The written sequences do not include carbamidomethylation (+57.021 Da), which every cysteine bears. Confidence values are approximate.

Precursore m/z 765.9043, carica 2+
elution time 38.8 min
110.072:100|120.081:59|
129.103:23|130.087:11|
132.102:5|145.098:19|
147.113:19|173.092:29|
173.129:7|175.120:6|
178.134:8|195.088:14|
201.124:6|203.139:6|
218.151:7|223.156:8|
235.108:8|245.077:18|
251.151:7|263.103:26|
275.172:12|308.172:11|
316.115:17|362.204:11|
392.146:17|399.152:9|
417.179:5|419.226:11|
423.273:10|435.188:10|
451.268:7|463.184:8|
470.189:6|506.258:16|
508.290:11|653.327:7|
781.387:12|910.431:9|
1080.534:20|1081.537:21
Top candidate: LSLHGIEGAFSGSGAK (prob. 0.99)
Calculated monoisotopic mass: 1529.7838 Da; Precursor error: +6.7 ppm; Intensity explained: 70%; Backbone bonds with an ion: 12 of 15; Protein: Cytosolic non-specific dipeptidase (CNDP2, Q96KP4); Protein's organism: Homo sapiens; Measured neutral mass: 1529.794 Da; Order taken from the database: L1-S2, L3-H4, G8-A9
Fragment ions:
110.072: immonium H
120.081: immonium F
129.103: y1-H2O
1081.537: y12 13C
1080.534: y12
147.113: y1
506.258: y6
195.088: int(HG)
781.387: y9
275.172: y3
508.290: b5
130.087: y1-NH3
419.226: y5
362.204: y4
308.172: int(LHG)
423.273: a4
910.431: y10
223.156: int(LH-CO)
235.108: int(FS)
251.151: int(LH)
653.327: y7
218.151: y2
451.268: b4
173.129: a2
201.124: b2

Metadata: Material from Homo sapiens was analysed. Conditions of this sample: clinical group: histologically normal; time: adult; material: B cells; extract: basic reversed-phase peptide fractionation; method: basic reversed-phase fractionation, LTQ Orbitrap Velos; fraction: 06. Peptides were fragmented with HCD.